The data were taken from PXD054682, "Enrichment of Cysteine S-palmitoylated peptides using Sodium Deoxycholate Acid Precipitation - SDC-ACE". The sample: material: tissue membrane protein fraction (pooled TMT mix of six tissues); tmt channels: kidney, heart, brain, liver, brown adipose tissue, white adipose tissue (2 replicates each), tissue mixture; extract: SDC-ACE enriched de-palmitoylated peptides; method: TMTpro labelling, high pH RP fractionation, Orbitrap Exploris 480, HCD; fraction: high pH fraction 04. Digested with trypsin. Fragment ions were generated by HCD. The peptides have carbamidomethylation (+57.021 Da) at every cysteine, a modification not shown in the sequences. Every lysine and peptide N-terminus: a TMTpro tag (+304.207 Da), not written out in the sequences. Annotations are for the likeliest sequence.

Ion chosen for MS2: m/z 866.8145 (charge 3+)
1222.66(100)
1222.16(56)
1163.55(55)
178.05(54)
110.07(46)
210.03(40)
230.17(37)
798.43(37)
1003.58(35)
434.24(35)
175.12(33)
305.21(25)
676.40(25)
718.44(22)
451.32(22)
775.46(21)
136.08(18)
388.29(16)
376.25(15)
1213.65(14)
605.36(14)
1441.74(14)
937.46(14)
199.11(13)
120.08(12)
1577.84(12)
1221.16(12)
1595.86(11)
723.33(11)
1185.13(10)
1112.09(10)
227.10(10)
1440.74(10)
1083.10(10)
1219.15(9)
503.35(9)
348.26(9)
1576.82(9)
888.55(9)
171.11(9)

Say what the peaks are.
175.12  y1 +R
434.24  y4 +AST
723.33  y7 +SSD
937.46  y9 +TL
1163.55  y11 +PE
1595.86  y12 +K
798.43  y12²⁺
1112.09  y18²⁺
376.25  b1 +A
605.36  b3 +TQ
676.40  b4 +A
775.46  b5 +V
888.55  b6 +L
1003.58  b7 +D
718.44  b8²⁺ +K
1083.10  b15²⁺
1577.84  y12-H2O
348.26  a1
171.11  internal AV
199.11  internal PE-CO
227.10  internal PE
305.21  tag ion

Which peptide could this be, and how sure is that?
1. ATQAVLDKPETLSSDASTR | 99%

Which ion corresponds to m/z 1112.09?
The ion y18²⁺ gives the peak at m/z 1112.09; it corresponds to the last 18 residues (TQAVLDKPETLSSDASTR), charge 2+.

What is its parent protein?
Very long-chain specific acyl-CoA dehydrogenase, mitochondrial (Acadvl, P50544, Mus musculus), residues 45 to 63.

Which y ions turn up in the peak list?
y1, y4, y7, y9, y11, y12 and y18.

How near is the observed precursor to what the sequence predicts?
Expected m/z 866.8125; deviation +2.3 ppm.